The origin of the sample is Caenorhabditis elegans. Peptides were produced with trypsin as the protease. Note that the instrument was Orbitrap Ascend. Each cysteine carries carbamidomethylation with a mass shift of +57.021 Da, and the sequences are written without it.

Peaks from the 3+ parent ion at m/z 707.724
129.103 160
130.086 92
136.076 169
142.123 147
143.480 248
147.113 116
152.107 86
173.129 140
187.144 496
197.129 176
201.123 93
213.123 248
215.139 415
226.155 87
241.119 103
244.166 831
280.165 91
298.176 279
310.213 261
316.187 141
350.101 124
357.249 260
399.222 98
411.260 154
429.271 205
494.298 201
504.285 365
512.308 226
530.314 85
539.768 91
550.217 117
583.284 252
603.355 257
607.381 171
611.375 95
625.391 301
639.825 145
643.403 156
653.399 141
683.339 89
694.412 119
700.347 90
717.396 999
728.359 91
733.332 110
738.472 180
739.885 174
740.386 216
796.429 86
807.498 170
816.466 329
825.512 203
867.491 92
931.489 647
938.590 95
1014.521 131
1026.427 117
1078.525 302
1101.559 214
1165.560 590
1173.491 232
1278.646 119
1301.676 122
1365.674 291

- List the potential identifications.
    LTITTILSLSM[+15.9949]DVNVM[+15.9949]LPK, 0.99

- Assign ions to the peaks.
  129.10 y1-H2O, 130.09 y1-NH3, 147.11 y1, 173.13 int(LS-CO), 187.14 a2, 197.13 b2-H2O, 201.12 int(LS), 215.14 b2, 226.16 y2-H2O, 244.17 y2, 298.18 int(TIT-H2O), 310.21 b3-H2O, 316.19 int(TIT), 350.10 int(SM[+15.9949]D), 357.25 y3, 411.26 b4-H2O, 429.27 b4, 504.29 y4, 512.31 b5-H2O, 530.31 b5, 539.77 y9++, 583.28 y10++, 603.36 y5, 625.39 b6-H2O, 639.83 y11++, 643.40 b6, 653.40 y6-CH4SO, 683.34 y12++, 717.40 y6, 738.47 b7-H2O, 739.89 y13++, 740.39 y13++ iso1, 796.43 y14++, 816.47 y7, 825.51 b8-H2O, 867.49 y8-CH4SO, 931.49 y8, 938.59 b9-H2O, 1078.53 y9, 1101.56 y10-CH4SO, 1165.56 y10, 1278.65 y11, 1301.68 y12-CH4SO, 1365.67 y12

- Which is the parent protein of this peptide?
  Condensin complex subunit 1 (dpy-28, Q9U2M1), residues 954 to 972.

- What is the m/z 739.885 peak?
  That peak, m/z 739.885, is y13++: the last 13 residues (LSLSMDVNVMLPK), charge 2+.

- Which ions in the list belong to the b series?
  b2, b4, b5 and b6.